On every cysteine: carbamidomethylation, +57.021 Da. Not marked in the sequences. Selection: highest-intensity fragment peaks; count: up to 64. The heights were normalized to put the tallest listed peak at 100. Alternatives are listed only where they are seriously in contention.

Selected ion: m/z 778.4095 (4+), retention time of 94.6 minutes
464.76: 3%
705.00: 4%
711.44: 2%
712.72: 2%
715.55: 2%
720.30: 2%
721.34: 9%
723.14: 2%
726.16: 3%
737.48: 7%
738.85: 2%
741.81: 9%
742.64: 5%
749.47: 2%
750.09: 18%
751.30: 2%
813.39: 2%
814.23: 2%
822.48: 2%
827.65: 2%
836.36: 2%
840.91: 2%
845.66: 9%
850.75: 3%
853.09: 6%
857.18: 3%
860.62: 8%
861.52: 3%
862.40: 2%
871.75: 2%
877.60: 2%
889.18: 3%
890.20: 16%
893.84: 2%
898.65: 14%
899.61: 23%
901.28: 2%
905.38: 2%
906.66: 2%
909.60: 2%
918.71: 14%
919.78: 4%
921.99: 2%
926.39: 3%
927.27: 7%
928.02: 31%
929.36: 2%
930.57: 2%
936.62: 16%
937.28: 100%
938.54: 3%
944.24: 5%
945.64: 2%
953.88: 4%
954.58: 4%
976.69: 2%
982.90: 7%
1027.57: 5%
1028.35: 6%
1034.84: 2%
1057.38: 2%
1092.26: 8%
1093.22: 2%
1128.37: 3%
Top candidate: DDRVTGNVSLFAPQARLAAAEERGGIIHF, probability 90%
Modified residues: none
Molecular formula: C136H216N42O42
Calculated monoisotopic mass: 3109.6057 Da
Precursor mass error: +1.0 ppm
Explained intensity: 32%
Cleavages seen: 3 of 28
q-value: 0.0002
Protein: Acetolactate synthase, mitochondrial (ilv1, P36620)
Stretches of unproven order: D1-A12, P13-E21, E22-I27, H28-F29
Assignments: b14-H2O++ at 741.81, y17++ at 918.71, b9-H2O at 926.39, b27+++ at 937.28, b21++ at 1092.26

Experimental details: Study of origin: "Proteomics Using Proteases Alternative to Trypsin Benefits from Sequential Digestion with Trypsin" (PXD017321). The sample is from Schizosaccharomyces pombe OY26. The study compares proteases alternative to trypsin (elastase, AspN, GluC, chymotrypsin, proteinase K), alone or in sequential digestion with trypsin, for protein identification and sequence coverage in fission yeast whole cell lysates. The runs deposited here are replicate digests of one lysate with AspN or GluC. Sample details: strain: oy26; material: whole cell lysate; extract: in-gel digest with AspN. For digestion, Asp-N was used. Which instrument and fragmentation? LTQ Orbitrap Elite and CID. Fragment tolerance: 0.5 m/z.